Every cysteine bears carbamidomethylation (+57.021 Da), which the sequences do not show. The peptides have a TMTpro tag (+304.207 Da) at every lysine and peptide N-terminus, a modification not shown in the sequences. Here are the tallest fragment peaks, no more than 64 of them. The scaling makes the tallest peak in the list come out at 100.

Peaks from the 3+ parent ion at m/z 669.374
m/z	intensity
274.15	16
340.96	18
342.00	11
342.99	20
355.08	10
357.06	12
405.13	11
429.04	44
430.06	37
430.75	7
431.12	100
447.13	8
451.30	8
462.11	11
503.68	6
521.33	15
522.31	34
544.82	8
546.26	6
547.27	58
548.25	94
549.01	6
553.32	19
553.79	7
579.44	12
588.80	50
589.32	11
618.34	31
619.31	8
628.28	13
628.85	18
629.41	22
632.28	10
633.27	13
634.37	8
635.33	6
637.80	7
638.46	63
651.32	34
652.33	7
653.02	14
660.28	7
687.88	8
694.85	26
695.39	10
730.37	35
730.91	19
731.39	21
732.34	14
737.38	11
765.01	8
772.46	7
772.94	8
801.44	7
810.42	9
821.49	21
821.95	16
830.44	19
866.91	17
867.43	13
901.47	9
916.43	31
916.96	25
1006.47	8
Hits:
#1 IGFDPGDVAVLACLVR (0.90)
Modifications: only the fixed ones | Formula: C84[13C]7H149N21[15N]2O25S | Protein's organism: Streptomyces formicae | Residues whose order the peaks leave open: I1-D4, P5-D7
Peak identities: 274.15 (y2); 451.30 (y8^2+); 547.27 (y4); 553.32 (b8^2+); 588.80 (b9^2+); 618.34 (y5); 619.31 (y5 isotope); 629.41 (b10-H2O^2+); 638.46 (b10^2+); 694.85 (b11^2+); 730.37 (b12^2+); 737.38 (b4); 801.44 (b13-H2O^2+); 810.42 (b13^2+); 830.44 (y7); 866.91 (b14^2+); 901.47 (y8); 916.43 (b15^2+); 1006.47 (b7)

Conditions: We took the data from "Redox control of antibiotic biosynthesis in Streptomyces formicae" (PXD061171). This one is from Streptomyces formicae. Enzyme used for proteolysis: trypsin. Instrument and fragmentation method: Orbitrap Eclipse, CID. MS2 resolution: low (0.5 m/z tolerance).